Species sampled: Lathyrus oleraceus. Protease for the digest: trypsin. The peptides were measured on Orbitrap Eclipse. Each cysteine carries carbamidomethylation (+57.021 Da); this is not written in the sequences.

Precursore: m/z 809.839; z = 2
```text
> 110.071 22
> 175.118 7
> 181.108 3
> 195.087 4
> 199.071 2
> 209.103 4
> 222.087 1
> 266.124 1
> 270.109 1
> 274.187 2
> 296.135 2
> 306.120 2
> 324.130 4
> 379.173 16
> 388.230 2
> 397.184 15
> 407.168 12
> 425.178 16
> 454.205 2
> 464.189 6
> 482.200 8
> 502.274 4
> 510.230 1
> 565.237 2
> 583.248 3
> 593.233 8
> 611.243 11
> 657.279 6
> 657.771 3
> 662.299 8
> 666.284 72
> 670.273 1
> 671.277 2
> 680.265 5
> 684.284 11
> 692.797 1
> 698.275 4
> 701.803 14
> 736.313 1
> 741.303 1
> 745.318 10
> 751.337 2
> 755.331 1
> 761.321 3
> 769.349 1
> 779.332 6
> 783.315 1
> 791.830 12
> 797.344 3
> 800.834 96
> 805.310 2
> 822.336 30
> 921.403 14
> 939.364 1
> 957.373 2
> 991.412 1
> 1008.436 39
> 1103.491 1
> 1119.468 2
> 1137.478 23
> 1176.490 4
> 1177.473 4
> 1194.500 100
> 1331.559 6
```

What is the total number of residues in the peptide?
Length: 14 residues.

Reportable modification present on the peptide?
None to report.

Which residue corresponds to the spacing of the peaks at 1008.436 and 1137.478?
The gap is 129.042, which matches glutamate (E), residue mass 129.043.

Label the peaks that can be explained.
110.071  immonium H
175.118  y1
181.108  int. AH-CO
195.087  int. HG
199.071  b2-H2O
209.103  int. AH
266.124  int. AHG
270.109  b3-H2O
274.187  y2
296.135  int. SAH
306.120  int. HGE-H2O
324.130  int. HGE
388.230  y3
397.184  a4
407.168  b4-H2O
425.178  b4
454.205  a5
464.189  b5-H2O
482.200  b5
502.274  y4
583.248  a6
593.233  b6-H2O
611.243  b6
657.279  y11-H2O++
657.771  y11-NH3++
662.299  y5
666.284  y11++
680.265  b7-H2O
692.797  y12-H2O++
698.275  b7
701.803  y12++
736.313  y13-H2O++
745.318  y13++
769.349  a8
779.332  b8-H2O
797.344  b8
800.834  p-H2O++
805.310  y6-NH3
822.336  y6
921.403  y7
939.364  b9-H2O
957.373  b9
991.412  y8-NH3
1008.436  y8
1119.468  y9-H2O
1137.478  y9
1176.490  y10-H2O
1177.473  y10-NH3
1194.500  y10
1331.559  y11

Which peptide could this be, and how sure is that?
ESAHGESVCCNNVR (prob. 0.99)

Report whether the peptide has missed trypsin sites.
It has none.

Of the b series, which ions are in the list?
b4, b5, b6, b7, b8 and b9.